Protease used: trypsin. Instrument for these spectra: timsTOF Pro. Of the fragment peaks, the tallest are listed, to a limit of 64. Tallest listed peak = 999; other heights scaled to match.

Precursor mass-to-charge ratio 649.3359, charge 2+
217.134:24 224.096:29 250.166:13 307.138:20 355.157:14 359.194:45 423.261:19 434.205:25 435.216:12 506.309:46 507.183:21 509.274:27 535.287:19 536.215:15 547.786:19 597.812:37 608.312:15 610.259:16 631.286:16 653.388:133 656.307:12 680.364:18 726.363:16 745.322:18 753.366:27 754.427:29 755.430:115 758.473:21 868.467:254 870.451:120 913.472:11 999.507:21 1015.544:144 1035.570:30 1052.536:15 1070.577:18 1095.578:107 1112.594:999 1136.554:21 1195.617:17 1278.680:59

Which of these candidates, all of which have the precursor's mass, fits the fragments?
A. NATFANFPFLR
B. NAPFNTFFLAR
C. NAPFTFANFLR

Final answer: B, NAPFNTFFLAR. Matched b and y ions by option: 2 for A, 7 for B and 3 for C.

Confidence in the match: 0.99
Assignments: 506.309 -> y4, 547.786 -> y9-H2O^2, 653.388 -> y5, 754.427 -> y6, 868.467 -> y7, 1015.544 -> y8, 1052.536 -> b9, 1095.578 -> y9-NH3, 1112.594 -> y9